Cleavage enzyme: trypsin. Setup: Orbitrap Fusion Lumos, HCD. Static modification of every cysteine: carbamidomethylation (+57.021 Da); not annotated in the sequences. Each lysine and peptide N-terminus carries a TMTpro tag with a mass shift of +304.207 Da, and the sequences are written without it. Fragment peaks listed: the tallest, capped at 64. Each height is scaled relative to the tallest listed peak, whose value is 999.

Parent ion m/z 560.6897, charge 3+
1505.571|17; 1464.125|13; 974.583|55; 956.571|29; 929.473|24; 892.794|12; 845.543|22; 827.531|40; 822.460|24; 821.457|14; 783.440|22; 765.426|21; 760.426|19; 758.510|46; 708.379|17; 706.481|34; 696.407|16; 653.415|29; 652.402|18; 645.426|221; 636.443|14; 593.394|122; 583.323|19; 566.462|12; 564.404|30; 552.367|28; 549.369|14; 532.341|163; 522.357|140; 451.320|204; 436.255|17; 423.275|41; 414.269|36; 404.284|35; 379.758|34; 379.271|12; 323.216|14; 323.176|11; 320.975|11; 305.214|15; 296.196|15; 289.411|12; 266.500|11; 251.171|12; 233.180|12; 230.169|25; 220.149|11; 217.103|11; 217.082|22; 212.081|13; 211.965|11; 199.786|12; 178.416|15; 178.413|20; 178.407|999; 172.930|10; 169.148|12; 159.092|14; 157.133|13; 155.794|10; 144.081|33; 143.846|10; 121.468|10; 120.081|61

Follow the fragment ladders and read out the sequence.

Precursor (3+) at m/z 560.6897: neutral mass 1679.047 Da.

y fragments, read from the C-terminus, starting with one water and one proton (19.018):
y1 451.320: +432.302 = K(+304.21)
y2 522.357: +71.037 = A
y3 593.394: +71.037 = A
y4 706.481: +113.087 = L/I
Subtracting the last y ion from MH+: 973.57 = a gap that this step does not resolve

Starting from a proton (1.007), the b series reads from the N-terminus:
b1 404.284: +403.277 = V with the terminal +304.21
b2 532.341: +128.057 = Q
b3 645.426: +113.085 = L/I
b4 758.510: +113.084 = L/I
b5 845.543: +87.033 = S
b6 974.583: +129.040 = E

The matched peptide is VQLISELAAK, calculated mass 1679.048 Da. Caveat: nothing in these steps tells L from I.

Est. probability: 0.99
Assigned peaks: cleaved tag at 305.214, b1 at 404.284, y1 at 451.320, y2 at 522.357, b2 at 532.341, y3 at 593.394, b3 at 645.426, y4 at 706.481, b4 at 758.510, b5-H2O at 827.531, b5 at 845.543, b6-H2O at 956.571, b6 at 974.583